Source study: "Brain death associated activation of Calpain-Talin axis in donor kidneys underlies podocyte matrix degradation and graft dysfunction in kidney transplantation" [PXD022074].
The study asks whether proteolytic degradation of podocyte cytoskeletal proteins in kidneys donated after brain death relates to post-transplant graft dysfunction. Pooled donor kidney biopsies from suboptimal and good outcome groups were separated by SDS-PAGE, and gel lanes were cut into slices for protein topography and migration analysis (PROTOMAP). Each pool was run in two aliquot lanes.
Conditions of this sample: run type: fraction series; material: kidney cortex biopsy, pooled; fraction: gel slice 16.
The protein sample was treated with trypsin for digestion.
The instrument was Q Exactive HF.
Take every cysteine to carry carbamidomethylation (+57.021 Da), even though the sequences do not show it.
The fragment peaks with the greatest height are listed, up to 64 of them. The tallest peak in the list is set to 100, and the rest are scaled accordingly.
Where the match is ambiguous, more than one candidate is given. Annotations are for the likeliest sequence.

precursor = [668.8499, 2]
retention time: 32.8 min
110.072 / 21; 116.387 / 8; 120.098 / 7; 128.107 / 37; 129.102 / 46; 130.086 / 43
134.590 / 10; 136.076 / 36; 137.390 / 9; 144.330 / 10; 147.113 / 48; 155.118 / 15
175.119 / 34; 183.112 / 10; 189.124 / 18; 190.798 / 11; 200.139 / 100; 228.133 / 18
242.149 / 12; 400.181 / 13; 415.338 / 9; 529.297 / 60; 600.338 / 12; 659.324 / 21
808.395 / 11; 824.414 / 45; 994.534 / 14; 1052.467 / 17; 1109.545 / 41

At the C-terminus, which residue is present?
Lysine [K].

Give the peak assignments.
110.07  imm(H)
129.10  y1-H2O
130.09  y1-NH3
147.11  y1
200.14  a2
228.13  b2
400.18  b4
529.30  y5
600.34  y6
808.40  b8
824.41  y8
994.53  y10
1109.55  y11

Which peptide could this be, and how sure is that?
1. NLDGISHAPN[Deamidated]AVK: 0.85

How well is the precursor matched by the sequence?
Computed m/z 668.8464, giving +5.2 ppm error.

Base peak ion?
m/z 200.139 is identified as a2, representing the first 2 residues (NL), charge 1+, minus CO.